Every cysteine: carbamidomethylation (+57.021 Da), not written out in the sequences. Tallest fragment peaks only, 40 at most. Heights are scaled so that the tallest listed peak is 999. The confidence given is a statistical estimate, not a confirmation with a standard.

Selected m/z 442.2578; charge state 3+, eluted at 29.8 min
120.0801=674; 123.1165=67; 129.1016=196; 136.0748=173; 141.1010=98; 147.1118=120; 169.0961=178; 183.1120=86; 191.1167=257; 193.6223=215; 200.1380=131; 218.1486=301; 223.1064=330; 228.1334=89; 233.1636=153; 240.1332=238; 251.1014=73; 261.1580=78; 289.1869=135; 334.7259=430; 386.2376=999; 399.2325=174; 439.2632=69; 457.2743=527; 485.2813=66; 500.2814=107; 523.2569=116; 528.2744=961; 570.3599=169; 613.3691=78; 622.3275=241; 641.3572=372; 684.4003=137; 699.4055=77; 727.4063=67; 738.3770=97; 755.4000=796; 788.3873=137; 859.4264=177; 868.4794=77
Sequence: RLEELNIAPAAK
Chance of being right: 0.99
Not ruled out: none in contention
Modifications: none | Calculated mass: 1323.7510 Da | Explained intensity: 68% | Cleavages seen: 9 of 11 | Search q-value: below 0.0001 | Protein match: Argonaute protein wago-4 (wago-4, O62275) | Position in protein: 47-58 | Organism: Caenorhabditis elegans | Neutral mass: 1323.752 Da | Residues whose order the peaks leave open: R1-E3
Peaks accounted for: y4 = 386.2376, b4 = 528.2744, b6 = 755.4000, y5 = 457.2743, b5 = 641.3572, y2 = 218.1486, b3-H2O(2+) = 191.1167, int(APA) = 240.1332, y4(2+) = 193.6223, y1-H2O = 129.1016, int(AP) = 169.0961, b3 = 399.2325, y6 = 570.3599, y7 = 684.4003, y3 = 289.1869, y2-H2O = 200.1380, y1 = 147.1118, a4 = 500.2814, int(AP-CO) = 141.1010, b6-NH3 = 738.3770, int(LN) = 228.1334, b7 = 868.4794, a6 = 727.4063

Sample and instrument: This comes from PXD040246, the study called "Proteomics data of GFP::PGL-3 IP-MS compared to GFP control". The biological source of the sample is Caenorhabditis elegans. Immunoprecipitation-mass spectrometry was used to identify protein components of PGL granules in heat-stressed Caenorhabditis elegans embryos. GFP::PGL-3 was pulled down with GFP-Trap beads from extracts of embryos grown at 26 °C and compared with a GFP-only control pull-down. Experimental condition: material: embryos; treatment: heat stress (26 °C); extract: GFP-Trap immunoprecipitation. The peptides come from proteins digested with trypsin. Tandem mass spectra were obtained on Orbitrap Exploris 480 by means of HCD fragmentation.